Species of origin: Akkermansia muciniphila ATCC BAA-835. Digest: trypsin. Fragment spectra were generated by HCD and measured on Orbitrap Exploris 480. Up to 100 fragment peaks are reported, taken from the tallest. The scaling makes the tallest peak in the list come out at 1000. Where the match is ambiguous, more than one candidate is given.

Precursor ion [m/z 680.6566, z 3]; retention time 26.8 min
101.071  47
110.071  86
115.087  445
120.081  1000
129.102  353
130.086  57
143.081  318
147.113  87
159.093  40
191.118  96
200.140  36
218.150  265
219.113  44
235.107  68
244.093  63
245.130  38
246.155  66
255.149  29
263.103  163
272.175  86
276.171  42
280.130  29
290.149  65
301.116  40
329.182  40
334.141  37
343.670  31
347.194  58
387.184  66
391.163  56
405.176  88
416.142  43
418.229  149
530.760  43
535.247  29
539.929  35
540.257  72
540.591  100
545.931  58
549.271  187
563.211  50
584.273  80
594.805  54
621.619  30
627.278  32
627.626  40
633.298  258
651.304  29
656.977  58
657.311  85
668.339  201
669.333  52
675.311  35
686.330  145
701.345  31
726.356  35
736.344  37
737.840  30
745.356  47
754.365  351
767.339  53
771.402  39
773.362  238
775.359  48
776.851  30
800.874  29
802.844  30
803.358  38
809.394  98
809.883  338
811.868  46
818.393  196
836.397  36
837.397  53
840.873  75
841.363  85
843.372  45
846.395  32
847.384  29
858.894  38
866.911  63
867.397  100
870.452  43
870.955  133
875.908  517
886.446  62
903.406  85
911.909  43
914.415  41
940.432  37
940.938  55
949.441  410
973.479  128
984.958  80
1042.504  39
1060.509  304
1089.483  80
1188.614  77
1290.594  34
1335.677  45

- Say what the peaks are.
  y1 (147.11), y2 (218.15), y3 (347.19), y4 (418.23), y5 (549.27), y6 (686.33), y6^2 (343.67), y7 (773.36), y7^2 (387.18), y8 (886.45), y9 (973.48), y10 (1060.51), y10^2 (530.76), y11 (1188.61), y11^2 (594.81), y12 (1335.68), y12^2 (668.34), y14^2 (754.37), y15^2 (818.39), y16^2 (875.91), y16^3 (584.27), y17^2 (949.44), y17^3 (633.30), y18^2 (984.96), y18^3 (656.98), b2 (143.08), b3 (290.15), b4 (405.18), b15^2 (811.87), b16^2 (847.38), b17^2 (911.91), y1-H2O (129.10), y1-NH3 (130.09), y2-H2O (200.14), y3-H2O (329.18), y10-H2O (1042.50), y14-H2O^2 (745.36), y15-H2O^2 (809.39), y15-NH3^2 (809.88), y16-NH3^2 (867.40), y17-H2O^2 (940.43), b14-NH3^2 (737.84), b15-NH3^2 (803.36), a2 (115.09), AF-CO internal (191.12), AF internal (219.11), FD-CO internal (235.11), DQ internal (244.09), FD internal (263.10), FK internal (276.17), DQG internal (301.12), AFD internal (334.14), FDQ internal (391.16), DQGD internal (416.14), Imm-Q (101.07), Imm-H (110.07), Imm-F (120.08), y18^3 M+1 (657.31), y17-H2O^2 M+1 (940.94)

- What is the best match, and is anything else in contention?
  AAFDQGDFKSSISHMAEAK
Assignment confidence: secure
Alternatives: n/a